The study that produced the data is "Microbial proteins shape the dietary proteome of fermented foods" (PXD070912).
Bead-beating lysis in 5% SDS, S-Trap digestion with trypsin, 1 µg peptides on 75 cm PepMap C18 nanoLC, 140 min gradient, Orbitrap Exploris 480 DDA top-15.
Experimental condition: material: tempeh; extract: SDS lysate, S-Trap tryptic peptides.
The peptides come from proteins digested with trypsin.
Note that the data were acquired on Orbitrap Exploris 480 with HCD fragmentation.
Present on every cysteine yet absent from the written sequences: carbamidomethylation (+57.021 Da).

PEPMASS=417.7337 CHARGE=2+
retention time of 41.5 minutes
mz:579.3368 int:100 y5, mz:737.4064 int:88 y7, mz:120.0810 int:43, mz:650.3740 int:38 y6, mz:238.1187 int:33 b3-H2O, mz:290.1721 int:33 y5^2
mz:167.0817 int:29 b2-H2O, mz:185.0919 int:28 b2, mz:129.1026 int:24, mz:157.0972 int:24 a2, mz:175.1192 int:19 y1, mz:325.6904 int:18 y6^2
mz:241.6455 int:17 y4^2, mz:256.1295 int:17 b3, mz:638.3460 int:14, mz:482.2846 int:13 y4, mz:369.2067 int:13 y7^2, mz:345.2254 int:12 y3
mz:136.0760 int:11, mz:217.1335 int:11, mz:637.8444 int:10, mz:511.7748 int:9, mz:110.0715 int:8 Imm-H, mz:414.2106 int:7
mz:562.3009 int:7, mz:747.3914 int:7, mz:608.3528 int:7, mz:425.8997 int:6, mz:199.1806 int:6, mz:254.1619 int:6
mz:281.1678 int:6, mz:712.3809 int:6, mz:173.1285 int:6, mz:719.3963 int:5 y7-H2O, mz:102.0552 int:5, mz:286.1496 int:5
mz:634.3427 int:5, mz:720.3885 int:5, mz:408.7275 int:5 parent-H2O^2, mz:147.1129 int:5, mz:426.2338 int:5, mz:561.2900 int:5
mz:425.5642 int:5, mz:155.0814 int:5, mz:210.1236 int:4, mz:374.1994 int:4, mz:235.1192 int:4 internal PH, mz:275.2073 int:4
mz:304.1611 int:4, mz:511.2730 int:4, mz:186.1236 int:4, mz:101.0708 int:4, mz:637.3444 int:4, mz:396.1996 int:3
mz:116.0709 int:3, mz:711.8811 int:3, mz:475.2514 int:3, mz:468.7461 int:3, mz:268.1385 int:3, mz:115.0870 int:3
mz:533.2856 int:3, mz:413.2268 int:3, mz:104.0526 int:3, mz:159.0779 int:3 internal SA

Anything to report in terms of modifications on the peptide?
None.

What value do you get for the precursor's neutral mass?
In daltons, 833.453, from (m/z − 1.00728) × 2.

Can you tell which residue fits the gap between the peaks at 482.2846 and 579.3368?
Peak-to-peak difference 97.0522; matches proline (P), residue mass 97.0528.

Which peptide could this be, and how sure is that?
PSAPHGLR
Conf.: 99%
Next best: n/a

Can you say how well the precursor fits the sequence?
Computed m/z 417.7327, giving +2.5 ppm error.

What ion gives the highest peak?
The peak at m/z 579.3368 is the ion y5, which here means the last 5 residues (PHGLR), charge 1+.

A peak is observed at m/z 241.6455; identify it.
The peak at m/z 241.6455 is assigned to y4^2, which represents the last 4 residues (HGLR), charge 2+.

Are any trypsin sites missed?
It has none.